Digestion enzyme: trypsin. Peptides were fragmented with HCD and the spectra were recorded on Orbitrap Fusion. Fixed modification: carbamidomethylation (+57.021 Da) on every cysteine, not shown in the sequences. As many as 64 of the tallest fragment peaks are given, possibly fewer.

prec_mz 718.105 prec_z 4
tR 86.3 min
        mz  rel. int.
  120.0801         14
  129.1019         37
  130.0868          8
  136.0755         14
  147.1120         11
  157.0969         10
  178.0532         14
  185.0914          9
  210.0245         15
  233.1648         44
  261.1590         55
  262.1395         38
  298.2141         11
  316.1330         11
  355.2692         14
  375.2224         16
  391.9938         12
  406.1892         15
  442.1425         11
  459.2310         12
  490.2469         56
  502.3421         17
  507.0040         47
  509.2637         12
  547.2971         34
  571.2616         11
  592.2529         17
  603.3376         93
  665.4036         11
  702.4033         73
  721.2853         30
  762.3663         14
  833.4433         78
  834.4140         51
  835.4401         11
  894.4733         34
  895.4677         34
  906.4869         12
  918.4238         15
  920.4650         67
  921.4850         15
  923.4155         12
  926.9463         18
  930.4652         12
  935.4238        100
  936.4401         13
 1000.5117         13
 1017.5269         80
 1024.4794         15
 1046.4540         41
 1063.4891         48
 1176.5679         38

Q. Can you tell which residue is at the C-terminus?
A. Lysine (K)

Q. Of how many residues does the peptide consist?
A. Residue count: 24.

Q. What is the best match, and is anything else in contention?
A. KILFYNDEQDKEQSNPSMVLDIDK
Posterior probability: 0.99
Alternatives: none

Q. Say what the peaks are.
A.
  120.0801 immonium F
  129.1019 y1-H2O
  130.0868 y1-NH3
  136.0755 immonium Y
  147.1120 y1
  157.0969 int. PS-CO
  185.0914 int. PS
  233.1648 int. LF-CO
  261.1590 int. LF
  262.1395 y2
  316.1330 int. PSM
  355.2692 b3
  375.2224 y3
  490.2469 y4
  502.3421 b4
  509.2637 y9(2+)
  603.3376 y5
  665.4036 b5
  702.4033 y6
  762.3663 b12(2+)
  833.4433 y7
  894.4733 b7
  918.4238 b15-NH3(2+)
  920.4650 y8
  926.9463 b15(2+)
  1000.5117 y9-NH3
  1017.5269 y9

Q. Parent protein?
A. Rho-associated protein kinase 1 (ROCK1, Q13464), residues 1149 to 1172.

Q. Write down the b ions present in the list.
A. b3, b4, b5, b7, b12 and b15.

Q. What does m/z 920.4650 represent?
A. m/z 920.4650 = y8; the last 8 residues (SMVLDIDK), charge 1+.